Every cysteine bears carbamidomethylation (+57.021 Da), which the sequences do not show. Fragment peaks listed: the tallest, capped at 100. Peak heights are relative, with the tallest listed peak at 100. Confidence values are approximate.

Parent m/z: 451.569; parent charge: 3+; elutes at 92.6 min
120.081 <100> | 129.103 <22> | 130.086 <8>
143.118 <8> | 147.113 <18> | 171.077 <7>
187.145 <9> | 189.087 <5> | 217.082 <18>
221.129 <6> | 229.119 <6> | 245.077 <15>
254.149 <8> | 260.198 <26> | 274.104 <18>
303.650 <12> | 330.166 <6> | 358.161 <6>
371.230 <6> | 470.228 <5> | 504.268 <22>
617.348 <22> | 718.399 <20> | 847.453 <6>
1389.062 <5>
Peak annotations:
147.113	y1 +K
260.198	y2 +L
504.268	y4 +DE
617.348	y5 +L
718.399	y6 +T
217.082	b2 +TD
274.104	b3 +G
129.103	y1-H2O
130.086	y1-NH3
371.230	y3-H2O
847.453	y7-H2O
470.228	b5-H2O
189.087	a2
229.119	internal LD
245.077	internal DE
330.166	internal TLD
358.161	internal LDE
120.081	imm. F
Top hit: TDGLTFTLDELK (prob. 99%)
Modified residues: none | Theoretical neutral mass: 1351.6871 Da | Matched intensity: 86% | Backbone bonds with an ion: 7 of 11 | From protein: Glucosyltransferase-S (gtfD, P49331) | Species: Streptococcus mutans | Precursor neutral mass: 1351.685 Da | Residues the ladder does not order: T1-D2, L4-F6, D9-E10

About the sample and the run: The sample under study is from Streptococcus mutans serotype C. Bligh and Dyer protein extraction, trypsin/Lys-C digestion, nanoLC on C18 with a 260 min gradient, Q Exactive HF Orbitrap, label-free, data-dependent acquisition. Conditions of this sample: material: cytoplasmic membrane; medium: Terleckyj defined medium; genotype: srtA deletion. The sample was digested using trypsin. Acquisition instrument: Q Exactive HF.